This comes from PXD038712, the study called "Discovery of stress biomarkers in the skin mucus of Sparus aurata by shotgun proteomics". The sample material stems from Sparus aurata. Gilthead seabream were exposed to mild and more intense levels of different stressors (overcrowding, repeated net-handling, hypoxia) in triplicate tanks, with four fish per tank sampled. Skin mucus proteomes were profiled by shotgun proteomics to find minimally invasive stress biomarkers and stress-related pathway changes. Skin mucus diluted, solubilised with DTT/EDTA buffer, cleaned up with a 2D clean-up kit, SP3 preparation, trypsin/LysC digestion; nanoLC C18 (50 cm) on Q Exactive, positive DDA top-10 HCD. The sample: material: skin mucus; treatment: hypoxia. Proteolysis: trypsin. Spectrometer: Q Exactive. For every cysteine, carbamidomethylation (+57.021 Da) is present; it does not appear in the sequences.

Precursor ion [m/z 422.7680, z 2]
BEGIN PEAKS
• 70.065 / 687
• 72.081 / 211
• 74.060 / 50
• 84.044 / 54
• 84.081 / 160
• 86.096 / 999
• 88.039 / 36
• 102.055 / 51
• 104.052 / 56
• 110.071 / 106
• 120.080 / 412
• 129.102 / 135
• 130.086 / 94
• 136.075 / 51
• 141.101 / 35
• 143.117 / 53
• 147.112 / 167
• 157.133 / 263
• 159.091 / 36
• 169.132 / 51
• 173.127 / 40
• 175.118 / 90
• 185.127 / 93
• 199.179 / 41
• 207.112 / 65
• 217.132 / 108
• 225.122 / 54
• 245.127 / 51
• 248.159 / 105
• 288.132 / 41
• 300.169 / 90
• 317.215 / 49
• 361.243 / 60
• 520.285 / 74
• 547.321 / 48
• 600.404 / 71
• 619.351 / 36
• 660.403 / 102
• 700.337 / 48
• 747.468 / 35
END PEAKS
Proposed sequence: ALLWLTK
Assignment confidence: confident, 99%
Mods: none
Calculated mass: 843.5218 Da
Mass error: -0.4 ppm
Intensity explained: 46%
Backbone bonds with an ion: 5 of 6
Protein: Regulator of microtubule dynamics protein 1 (rmdn1, A0A671Z1W6)
Position in protein: 272-278
Protein's organism: Sparus aurata
Observed mass: 843.521 Da
What each peak is:
  147.112 y(1)
  248.159 y(2)
  361.243 y(3)
  547.321 y(4)
  660.403 y(5)
  185.127 b(2)
  129.102 y(1)-H2O
  130.086 y(1)-NH3
  157.133 a(2)
  74.060 T immonium
  84.081 K-NH3 immonium
  86.096 L/I immonium
  159.091 W immonium